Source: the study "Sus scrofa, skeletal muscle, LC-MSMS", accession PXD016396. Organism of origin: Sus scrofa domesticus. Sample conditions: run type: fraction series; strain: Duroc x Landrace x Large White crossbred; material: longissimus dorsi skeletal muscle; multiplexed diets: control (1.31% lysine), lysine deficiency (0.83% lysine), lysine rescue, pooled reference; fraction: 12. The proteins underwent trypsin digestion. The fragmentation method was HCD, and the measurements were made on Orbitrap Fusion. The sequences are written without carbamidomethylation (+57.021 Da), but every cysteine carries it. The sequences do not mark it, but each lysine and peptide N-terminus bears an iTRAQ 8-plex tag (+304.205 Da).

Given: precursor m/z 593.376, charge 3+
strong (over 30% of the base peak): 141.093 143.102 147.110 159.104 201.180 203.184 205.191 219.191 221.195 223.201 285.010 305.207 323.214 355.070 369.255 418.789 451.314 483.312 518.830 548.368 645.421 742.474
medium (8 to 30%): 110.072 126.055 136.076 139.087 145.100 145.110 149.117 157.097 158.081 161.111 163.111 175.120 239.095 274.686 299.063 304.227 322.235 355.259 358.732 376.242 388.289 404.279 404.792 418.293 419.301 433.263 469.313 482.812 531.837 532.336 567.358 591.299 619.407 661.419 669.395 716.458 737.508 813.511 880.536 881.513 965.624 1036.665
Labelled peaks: 451.314 y1, 548.368 y2, 274.686 y2++, 645.421 y3, 323.214 y3++, 742.474 y4, 813.511 y5, 737.508 b1, 369.255 b1++, 418.789 b2++, 965.624 b3, 483.312 b3++, 1036.665 b4, 518.830 b4++, 567.358 b5++
Best candidate: KVEAPPPK
Match confidence: 0.99
Other possibilities: none
Modifications: only the fixed ones | Elemental formula: C61[13C]21H140N19[15N]3O20 | Calculated monoisotopic mass: 1777.1230 Da | Matched intensity: 32% | Backbone bonds with an ion: 7 of 7 | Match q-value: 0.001 | Neutral mass: 1777.106 Da | Order not shown by the fragments: none